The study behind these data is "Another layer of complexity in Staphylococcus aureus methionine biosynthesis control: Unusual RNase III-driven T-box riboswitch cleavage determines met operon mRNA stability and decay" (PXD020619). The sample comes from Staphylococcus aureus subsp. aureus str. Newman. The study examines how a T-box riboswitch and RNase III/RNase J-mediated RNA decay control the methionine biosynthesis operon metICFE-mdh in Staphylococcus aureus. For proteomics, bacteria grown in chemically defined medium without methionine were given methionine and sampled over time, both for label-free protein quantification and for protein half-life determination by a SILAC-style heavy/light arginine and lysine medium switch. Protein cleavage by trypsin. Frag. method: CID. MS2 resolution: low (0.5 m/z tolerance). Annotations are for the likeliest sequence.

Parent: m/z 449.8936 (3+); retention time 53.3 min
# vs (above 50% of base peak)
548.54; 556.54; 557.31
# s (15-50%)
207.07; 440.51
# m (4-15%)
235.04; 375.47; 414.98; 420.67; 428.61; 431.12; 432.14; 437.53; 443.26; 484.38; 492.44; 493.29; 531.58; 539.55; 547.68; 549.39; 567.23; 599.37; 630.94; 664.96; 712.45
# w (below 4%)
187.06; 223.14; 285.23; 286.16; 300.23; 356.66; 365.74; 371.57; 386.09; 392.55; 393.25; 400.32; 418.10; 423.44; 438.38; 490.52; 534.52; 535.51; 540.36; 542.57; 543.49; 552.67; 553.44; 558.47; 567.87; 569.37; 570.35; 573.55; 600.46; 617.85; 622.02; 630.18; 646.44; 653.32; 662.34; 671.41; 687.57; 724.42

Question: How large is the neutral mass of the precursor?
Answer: 1346.659 Da, calculated as (m/z − 1.00728) × 3.

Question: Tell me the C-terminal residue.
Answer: Lysine [K].

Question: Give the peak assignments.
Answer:
mz,ion
484.38,y3
493.29,y8^2+
557.31,y9^2+
235.04,b2
492.44,b4
662.34,b6
548.54,y9-H2O^2+
207.07,a2

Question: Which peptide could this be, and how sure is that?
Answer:
* SFQEAVDSYR[+10.0083]K[+8.0142]: 99%

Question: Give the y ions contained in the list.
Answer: y3, y8 and y9.

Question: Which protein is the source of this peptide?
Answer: Putative phosphoesterase NWMN_0885 (NWMN_0885, A6QFM5), residues 12 to 22.